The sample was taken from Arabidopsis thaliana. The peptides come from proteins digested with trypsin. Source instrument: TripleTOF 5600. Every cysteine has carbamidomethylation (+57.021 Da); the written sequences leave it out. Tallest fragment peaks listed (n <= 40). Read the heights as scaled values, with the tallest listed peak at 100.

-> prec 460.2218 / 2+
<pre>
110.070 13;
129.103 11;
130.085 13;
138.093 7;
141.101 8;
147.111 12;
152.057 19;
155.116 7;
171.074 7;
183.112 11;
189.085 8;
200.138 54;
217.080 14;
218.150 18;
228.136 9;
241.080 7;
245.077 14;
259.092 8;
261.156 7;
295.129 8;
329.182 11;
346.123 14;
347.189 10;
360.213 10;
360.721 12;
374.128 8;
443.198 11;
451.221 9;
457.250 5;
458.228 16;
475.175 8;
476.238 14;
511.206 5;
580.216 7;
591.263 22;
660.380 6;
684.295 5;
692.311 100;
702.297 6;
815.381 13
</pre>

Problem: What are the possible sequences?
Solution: NLTDEEAK
Assignment confidence: firm, 99%

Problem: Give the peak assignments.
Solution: [(129.10, "y1-H2O"), (130.09, "y1-NH3"), (147.11, "y1"), (200.14, "a2"), (217.08, "internal-TD"), (218.15, "y2"), (228.14, "b2"), (241.08, "internal-EE-H2O"), (245.08, "internal-DE"), (259.09, "internal-EE"), (329.18, "b3"), (346.12, "internal-TDE"), (347.19, "y3"), (451.22, "precursor-H2O(2+)"), (458.23, "y4-H2O"), (476.24, "y4"), (591.26, "y5"), (684.30, "b6-H2O"), (692.31, "y6"), (702.30, "b6")]